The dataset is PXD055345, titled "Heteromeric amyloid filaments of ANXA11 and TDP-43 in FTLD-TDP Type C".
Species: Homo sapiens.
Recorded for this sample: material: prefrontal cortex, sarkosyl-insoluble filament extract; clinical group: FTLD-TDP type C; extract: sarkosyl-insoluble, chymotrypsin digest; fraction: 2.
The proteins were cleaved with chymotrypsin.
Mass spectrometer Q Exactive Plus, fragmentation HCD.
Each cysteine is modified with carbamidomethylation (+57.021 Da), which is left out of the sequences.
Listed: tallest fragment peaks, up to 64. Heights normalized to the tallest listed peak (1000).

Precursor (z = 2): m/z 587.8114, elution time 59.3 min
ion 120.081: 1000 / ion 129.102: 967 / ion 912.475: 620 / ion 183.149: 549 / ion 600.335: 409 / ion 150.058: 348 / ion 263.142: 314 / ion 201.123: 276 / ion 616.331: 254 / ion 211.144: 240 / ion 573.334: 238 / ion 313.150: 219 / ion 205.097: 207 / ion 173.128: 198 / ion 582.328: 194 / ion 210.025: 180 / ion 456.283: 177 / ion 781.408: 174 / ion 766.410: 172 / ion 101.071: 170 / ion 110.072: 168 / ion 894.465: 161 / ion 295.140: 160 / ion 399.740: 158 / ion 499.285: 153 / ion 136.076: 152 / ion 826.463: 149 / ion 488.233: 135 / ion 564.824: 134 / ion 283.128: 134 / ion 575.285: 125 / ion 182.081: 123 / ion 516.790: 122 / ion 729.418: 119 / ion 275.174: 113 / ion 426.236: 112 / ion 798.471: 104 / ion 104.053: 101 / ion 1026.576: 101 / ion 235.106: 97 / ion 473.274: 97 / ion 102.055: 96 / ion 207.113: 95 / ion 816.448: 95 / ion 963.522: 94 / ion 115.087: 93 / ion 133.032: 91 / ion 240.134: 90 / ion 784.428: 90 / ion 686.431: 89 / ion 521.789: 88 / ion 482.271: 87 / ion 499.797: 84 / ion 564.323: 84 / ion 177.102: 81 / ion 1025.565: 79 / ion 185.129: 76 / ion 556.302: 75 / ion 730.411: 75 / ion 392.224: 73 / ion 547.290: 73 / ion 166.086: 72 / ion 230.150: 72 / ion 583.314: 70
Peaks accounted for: 150.06 -> y1, 263.14 -> y2, 575.29 -> y5, 499.29 -> b4, 600.34 -> b5, 784.43 -> b7, 912.48 -> b8, 1025.57 -> b9, 240.13 -> b2-H2O, 582.33 -> b5-H2O, 583.31 -> b5-NH3, 766.41 -> b7-H2O, 894.47 -> b8-H2O, 230.15 -> a2, 295.14 -> internal PSQ-H2O, 313.15 -> internal PSQ, 426.24 -> internal PSQI, 101.07 -> Imm-Q, 102.06 -> Imm-E, 104.05 -> Imm-M, 1026.58 -> b9 isotope
Proposed sequence: KEQLTPSQIM, probability 0.99
Precursor mass error: +1.6 ppm
Share of listed intensity explained: 33%
Taxon: Homo sapiens
Measured neutral mass: 1173.608 Da